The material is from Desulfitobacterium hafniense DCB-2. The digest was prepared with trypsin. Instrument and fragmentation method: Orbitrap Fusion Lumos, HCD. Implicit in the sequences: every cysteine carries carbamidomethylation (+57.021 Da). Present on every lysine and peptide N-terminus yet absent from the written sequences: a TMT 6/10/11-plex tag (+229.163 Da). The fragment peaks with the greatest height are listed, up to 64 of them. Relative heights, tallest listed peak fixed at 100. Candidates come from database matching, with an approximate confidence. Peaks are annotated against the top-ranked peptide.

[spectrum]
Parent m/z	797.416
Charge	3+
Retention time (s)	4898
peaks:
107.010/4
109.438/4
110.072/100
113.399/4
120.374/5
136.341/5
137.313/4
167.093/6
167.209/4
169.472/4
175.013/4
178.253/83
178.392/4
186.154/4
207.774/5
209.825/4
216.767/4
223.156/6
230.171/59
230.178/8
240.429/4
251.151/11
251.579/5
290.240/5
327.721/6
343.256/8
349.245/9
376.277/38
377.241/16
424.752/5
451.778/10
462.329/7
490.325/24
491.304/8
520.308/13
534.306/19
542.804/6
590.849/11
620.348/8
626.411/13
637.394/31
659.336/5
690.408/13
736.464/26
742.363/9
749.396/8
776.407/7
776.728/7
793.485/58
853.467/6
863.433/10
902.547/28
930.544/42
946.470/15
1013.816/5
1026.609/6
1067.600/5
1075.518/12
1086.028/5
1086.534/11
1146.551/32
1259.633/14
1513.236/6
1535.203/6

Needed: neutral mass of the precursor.
Neutral mass = 3 × (m/z − 1.00728) = 2389.226 Da.

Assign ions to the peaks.
376.277 -> y1, 491.304 -> y2, 620.348 -> y3, 749.396 -> y4, 863.433 -> y5, 377.241 -> b1, 490.325 -> b2, 637.394 -> b3, 736.464 -> b4, 793.485 -> b5, 930.544 -> b6, 1067.600 -> b7, 534.306 -> b7++, 590.849 -> b8++, 946.470 -> y6-CH4SO, 1075.518 -> y7-CH4SO, 1146.551 -> y8-CH4SO, 1259.633 -> y9-CH4SO, 349.245 -> a1, 462.329 -> a2, 902.547 -> a6, 223.156 -> internal HL-CO, 251.151 -> internal HL, 110.072 -> Imm-H, 230.171 -> tag ion

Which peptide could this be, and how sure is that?
FIFVGHHLAEM(+15.99)NEEDK (very strong)

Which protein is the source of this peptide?
Prephenate dehydratase (pheA, B8G013), residues 184 to 199.